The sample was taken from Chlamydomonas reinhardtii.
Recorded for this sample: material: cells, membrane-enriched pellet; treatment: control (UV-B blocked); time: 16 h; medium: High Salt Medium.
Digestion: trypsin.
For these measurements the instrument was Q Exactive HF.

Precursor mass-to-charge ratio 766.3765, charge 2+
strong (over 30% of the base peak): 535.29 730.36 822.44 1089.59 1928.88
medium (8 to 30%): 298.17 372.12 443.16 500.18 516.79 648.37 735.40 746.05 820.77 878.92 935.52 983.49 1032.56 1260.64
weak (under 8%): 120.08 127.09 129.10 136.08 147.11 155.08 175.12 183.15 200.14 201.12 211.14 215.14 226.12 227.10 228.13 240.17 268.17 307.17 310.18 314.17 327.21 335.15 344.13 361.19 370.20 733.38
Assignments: y1 +K = 147.11; y2 +Y = 310.18; y5 +PAG = 535.29; y6 +L = 648.37; y7 +S = 735.40; y8 +S = 822.44; y9 +L = 935.52; y10 +P = 1032.56; y10++ = 516.79; y11 +G = 1089.59; b3 +C(+39.99)DL = 372.12; b4 +A = 443.16; b5 +G = 500.18; y1-H2O = 129.10; a3 = 344.13; int. GP-CO = 127.09; int. GP = 155.08; int. PL-CO = 183.15; int. LS = 201.12; int. PL = 211.14; int. AGP = 226.12; int. GPL = 268.17; imm Y = 136.08
Match: C(+39.99)DLAGPLSSLPAGYK
Match probability: 70%
Other contenders: -
Measured neutral mass: 1530.738 Da